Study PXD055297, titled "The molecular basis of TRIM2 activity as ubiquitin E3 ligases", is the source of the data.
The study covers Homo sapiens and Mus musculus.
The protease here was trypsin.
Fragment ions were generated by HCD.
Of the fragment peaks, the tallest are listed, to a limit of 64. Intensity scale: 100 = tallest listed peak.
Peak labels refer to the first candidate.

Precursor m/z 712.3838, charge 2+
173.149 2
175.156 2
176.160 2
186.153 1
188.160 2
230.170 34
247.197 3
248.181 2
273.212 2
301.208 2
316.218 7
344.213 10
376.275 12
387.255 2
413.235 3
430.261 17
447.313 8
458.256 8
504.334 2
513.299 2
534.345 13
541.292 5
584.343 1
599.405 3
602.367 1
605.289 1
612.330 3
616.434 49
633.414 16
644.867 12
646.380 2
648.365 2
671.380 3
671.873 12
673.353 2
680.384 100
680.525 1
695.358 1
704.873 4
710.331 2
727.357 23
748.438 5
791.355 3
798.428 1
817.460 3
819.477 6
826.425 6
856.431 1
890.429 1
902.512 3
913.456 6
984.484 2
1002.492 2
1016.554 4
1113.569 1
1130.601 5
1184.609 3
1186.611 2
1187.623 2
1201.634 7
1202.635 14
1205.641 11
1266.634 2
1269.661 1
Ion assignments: 376.275 y1+; 447.313 y2+; 534.345 y3+; 633.414 y4+; 748.438 y5+; 819.477 y6+; 344.213 b1+; 458.256 b2+; 605.289 b3+; 791.355 b5+; 890.429 b6+; 902.512 y7-CH4SO+; 1016.554 y8-CH4SO+; 541.292 b3-CH4SO+; 612.330 b4-CH4SO+; 727.357 b5-CH4SO+; 826.425 b6-CH4SO+; 913.456 b7-CH4SO+; 316.218 a1+; 430.261 a2+; 680.384 prec-CH4SO++; 230.170 intact tag
Candidates, best first:
- [+229.1629]-NNM[+15.9949]ADVSAK[+229.1629] - 0.99
Modifications: a TMT 6/10/11-plex tag on the N-terminus, oxidation on M3 and a TMT 6/10/11-plex tag on K9; Calculated monoisotopic mass: 1422.7543 Da; Bonds covered: 8 of 8; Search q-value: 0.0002; Neutral mass: 1422.753 Da